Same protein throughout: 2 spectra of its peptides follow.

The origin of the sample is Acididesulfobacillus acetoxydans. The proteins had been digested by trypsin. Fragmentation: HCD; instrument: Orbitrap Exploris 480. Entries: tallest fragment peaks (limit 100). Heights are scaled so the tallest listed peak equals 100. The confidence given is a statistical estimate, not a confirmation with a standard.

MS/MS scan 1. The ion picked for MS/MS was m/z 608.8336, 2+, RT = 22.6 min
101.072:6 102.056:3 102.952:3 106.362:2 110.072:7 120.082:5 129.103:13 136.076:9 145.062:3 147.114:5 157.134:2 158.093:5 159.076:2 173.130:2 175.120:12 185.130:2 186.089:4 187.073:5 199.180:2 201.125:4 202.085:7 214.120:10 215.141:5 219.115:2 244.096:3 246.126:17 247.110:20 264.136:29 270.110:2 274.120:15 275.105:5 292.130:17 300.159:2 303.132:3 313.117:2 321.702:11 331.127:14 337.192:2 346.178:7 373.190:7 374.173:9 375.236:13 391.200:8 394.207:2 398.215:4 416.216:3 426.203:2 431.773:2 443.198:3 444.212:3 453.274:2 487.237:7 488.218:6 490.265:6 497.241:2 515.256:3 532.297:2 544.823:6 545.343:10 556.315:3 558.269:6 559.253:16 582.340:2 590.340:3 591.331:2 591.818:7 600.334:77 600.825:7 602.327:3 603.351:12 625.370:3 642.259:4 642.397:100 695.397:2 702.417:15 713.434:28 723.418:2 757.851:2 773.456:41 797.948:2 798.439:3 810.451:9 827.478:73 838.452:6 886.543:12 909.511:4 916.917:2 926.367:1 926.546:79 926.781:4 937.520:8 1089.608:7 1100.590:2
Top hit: SGGEIAVIDTVR
Est. probability: 99%
Could also be: none close
Matched peaks:
imm(E)	102.056
b2	145.062
y1-NH3	158.093
y1	175.120
b3	202.085
a4	303.132
b4-H2O	313.117
b4	331.127
y3	375.236
a5	416.216
b5-H2O	426.203
b5	444.212
y4	490.265
b6-H2O	497.241
b6	515.256
y11-H2O²⁺	556.315
y5	603.351
y6	702.417
y7	773.456
y8	886.543
Probable co-eluting peptide: QYVNAPGLSLR, 2+, precursor 609.34. Ions: b2 292.130, b3 391.200, y5 545.343, y6 642.397, y7 713.434, y8 827.478, y9 926.546, y10 1089.608

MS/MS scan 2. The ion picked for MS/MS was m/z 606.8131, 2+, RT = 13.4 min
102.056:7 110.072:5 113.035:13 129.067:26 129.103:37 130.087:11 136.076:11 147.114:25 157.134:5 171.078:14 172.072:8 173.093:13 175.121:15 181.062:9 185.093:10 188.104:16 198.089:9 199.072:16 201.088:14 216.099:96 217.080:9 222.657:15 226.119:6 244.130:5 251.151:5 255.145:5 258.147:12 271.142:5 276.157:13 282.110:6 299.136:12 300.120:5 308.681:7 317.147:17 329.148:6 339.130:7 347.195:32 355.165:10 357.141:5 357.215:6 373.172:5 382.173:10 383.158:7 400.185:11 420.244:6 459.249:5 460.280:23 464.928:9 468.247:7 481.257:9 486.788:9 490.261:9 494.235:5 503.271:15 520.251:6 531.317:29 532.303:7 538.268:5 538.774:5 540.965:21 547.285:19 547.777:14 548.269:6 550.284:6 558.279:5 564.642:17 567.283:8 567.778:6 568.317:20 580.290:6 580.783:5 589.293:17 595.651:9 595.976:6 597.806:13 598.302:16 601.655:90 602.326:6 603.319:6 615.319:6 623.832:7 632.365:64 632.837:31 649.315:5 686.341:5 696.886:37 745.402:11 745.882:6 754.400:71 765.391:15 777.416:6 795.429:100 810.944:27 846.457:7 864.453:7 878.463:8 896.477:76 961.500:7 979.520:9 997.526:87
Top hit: TNTTYTALAEK
Est. probability: 99%
Could also be: none close
Matched peaks:
imm(E)	102.056
y1-H2O	129.103
y1-NH3	130.087
imm(Y)	136.076
y1	147.114
internal TA	173.093
a2	188.104
b2-H2O	198.089
b2-NH3	199.072
internal AE	201.088
b2	216.099
y2-H2O	258.147
y2	276.157
b3-H2O	299.136
b3-NH3	300.120
b3	317.147
y3	347.195
internal TALA	357.215
b4-H2O	400.185
y4	460.280
y9-H2O²⁺	490.261
y5	531.317
y10-H2O²⁺	547.285
y10-NH3²⁺	547.777
precursor-H2O²⁺	597.806
precursor-NH3²⁺	598.302
y6	632.365
y7-H2O	777.416
y7	795.429
y8-H2O	878.463
y8	896.477
y9-H2O	979.520
y9	997.526

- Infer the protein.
  Methylase involved in ubiquinone/menaquinone biosynthesis (DEACI_1738, A0A8S0XZV2).

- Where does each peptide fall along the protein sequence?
  TNTTYTALAEK (30-40), SGGEIAVIDTVR (243-254).

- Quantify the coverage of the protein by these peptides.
  7%, that is 23 of 310 residues.